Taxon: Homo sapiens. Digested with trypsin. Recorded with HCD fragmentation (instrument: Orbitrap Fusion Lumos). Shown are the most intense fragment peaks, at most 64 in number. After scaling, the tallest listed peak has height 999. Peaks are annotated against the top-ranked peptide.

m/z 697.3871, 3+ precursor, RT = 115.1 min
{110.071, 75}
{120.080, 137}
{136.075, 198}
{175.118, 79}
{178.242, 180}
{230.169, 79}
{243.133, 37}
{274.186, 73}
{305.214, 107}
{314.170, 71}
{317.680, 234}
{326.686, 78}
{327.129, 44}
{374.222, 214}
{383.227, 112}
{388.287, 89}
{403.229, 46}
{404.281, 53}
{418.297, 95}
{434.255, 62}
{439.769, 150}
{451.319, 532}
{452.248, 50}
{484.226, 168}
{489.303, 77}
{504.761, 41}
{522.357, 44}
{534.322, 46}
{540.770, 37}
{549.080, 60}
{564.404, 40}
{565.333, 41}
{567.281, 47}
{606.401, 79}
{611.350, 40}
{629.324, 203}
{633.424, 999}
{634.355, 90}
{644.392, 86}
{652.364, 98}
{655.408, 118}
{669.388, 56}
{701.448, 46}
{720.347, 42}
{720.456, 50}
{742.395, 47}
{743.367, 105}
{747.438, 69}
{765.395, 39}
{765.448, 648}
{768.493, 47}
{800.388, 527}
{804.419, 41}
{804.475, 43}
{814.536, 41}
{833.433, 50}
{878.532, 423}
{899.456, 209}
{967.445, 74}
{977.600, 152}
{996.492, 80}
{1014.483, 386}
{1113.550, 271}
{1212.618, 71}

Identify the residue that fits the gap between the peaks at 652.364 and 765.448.
The observed gap, 113.084, agrees with the residue mass of leucine or isoleucine (L/I), 113.084.

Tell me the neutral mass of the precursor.
2089.139 Da, where the mass equals 3 times (m/z − 1.00728).

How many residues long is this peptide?
The peptide has 16 residues.

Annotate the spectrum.
175.12	y1
274.19	y2
305.21	whole tag
314.17	internal VVD
403.23	y3
452.25	b1
565.33	b2
629.32	y5
634.36	b3-H2O
652.36	b3
701.45	b4-CH4SO
743.37	y6
747.44	b4-H2O
765.45	b4
800.39	y7
814.54	b5-CH4SO
878.53	b5
899.46	y8
977.60	b6
1014.48	y9
1113.55	y10
1212.62	y11

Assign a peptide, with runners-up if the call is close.
[+304.2071]-M[+15.9949]LSLLVVDVGNPEEVR
Confidence in the match: 99%
Runners-up: nothing close

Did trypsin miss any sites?
No missed sites.